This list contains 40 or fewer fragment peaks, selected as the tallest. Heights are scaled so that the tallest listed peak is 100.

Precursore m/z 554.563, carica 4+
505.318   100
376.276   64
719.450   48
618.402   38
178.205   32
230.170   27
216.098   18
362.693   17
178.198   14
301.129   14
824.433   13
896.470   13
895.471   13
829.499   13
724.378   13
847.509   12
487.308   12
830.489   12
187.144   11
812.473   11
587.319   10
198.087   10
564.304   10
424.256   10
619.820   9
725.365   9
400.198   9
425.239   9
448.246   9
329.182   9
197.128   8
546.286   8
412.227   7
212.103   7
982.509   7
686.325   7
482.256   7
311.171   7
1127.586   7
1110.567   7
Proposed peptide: QSLIYHVASQQIQTLEK[TMT6plex], high
PTMs: a TMT 6/10/11-plex tag on K17
Calculated monoisotopic mass: 2214.2211 Da
Matched intensity: 79%
Cleavages seen: 8 of 16
Organism: Mus musculus
Measured neutral mass: 2214.223 Da
Order not shown by the fragments: Q1-S2, I4-Q10, Q11-I12
Peak assignments:
505.318   100 y2
376.276   64 y1
719.450   48 y4
618.402   38 y3
178.205   32 ?
230.170   27 intact tag
216.098   18 b2
362.693   17 b6-H2O++
178.198   14 ?
301.129   14 int. YH
824.433   13 b7-NH3
896.470   13 b8-NH3 iso1
895.471   13 b8-NH3
829.499   13 y5-H2O
724.378   13 b6-H2O
847.509   12 y5
487.308   12 y2-H2O
830.489   12 y5-NH3
187.144   11 ?
812.473   11 ?
587.319   10 b5-H2O
198.087   10 b2-H2O
564.304   10 ?
424.256   10 y5++
619.820   9 ?
725.365   9 b6-NH3
400.198   9 int. YHV
425.239   9 b4-NH3
448.246   9 ?
329.182   9 b3
197.128   8 ?
546.286   8 ?
412.227   7 b7-H2O++
212.103   7 ?
982.509   7 ?
686.325   7 ?
482.256   7 ?
311.171   7 b3-H2O
1127.586   7 b10
1110.567   7 b10-NH3

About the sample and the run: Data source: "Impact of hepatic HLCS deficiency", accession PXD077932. Sample organism: Mus musculus. Sample conditions: run type: fraction series; material: liver; genotype: Hlcs floxed; time: 24 h fasted; tmt mix: eGFP-injected control and iCre-injected Hlcs liver knockout; fraction: 4. Enzyme: trypsin. The instrument in this experiment was Orbitrap Fusion Lumos; ions were fragmented by HCD.